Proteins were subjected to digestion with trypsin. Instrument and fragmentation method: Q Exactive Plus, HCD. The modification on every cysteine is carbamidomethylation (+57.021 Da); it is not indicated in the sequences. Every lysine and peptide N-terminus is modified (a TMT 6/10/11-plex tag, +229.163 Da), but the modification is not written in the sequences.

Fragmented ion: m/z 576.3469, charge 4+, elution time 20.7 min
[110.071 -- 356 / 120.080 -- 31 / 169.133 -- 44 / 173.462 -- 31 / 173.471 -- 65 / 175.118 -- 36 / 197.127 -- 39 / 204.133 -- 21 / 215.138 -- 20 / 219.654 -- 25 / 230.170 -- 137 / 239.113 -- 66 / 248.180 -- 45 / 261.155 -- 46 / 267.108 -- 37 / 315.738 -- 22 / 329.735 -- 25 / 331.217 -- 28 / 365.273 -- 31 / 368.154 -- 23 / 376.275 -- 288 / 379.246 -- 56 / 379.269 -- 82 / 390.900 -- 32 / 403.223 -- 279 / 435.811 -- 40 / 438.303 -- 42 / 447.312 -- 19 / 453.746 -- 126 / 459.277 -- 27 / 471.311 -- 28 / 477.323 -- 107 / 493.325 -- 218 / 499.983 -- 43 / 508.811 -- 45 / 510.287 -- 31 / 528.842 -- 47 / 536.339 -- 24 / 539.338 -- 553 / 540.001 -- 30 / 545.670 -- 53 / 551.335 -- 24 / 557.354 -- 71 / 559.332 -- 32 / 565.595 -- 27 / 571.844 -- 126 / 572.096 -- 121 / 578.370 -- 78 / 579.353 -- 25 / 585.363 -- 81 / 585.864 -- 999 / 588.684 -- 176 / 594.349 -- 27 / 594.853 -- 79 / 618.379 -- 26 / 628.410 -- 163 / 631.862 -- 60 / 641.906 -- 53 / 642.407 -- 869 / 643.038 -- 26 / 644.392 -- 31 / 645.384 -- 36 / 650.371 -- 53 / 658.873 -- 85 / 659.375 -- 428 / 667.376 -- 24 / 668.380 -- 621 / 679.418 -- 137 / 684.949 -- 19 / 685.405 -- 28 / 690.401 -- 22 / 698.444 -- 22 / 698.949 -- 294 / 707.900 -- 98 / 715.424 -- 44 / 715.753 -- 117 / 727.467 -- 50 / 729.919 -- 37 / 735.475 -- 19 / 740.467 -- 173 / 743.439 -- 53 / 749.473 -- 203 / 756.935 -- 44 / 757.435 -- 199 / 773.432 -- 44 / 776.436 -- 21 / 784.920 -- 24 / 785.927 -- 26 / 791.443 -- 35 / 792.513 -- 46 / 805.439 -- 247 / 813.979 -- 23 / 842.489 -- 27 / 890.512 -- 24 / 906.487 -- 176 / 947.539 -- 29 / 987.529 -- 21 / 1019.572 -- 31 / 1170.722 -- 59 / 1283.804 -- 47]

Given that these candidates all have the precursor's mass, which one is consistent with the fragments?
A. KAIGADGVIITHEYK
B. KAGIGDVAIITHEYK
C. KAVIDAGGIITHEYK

C fits best. b and y ions with a match: 20 for A, 19 for B and 26 for C.

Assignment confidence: very strong
Marked peaks: 585.864 [b8 2+] | 642.407 [b9 2+] | 668.380 [y3] | 539.338 [y2] | 659.375 [y10 2+] | 110.071 [imm H] | 698.949 [b10 2+] | 376.275 [y1] | 403.223 [y4 2+] | 805.439 [y4] | 493.325 [b5 2+] | 749.473 [b11 2+] | 588.684 [b13 3+] | 906.487 [y5] | 740.467 [b11-H2O 2+] | 230.170 [whole tag] | 453.746 [y5 2+] | 571.844 [precursor-H2O 4+] | 572.096 [precursor-NH3 4+] | 379.269 [b3 2+] | 557.354 [b7 2+] | 239.113 [int(TH)] | 1170.722 [b8] | 650.371 [y3-H2O] | 545.670 [b12 3+] | 1283.804 [b9] | 528.842 [b6 2+] | 773.432 [y12 2+] | 435.811 [b4 2+] | 197.127 [int(IT-H2O)] | 267.108 [int(HE)] | 510.287 [y6 2+] | 1019.572 [y6] | 643.038 [b14 3+] | 329.735 [b2 2+] | 368.154 [int(THE)] | 215.138 [int(IT)]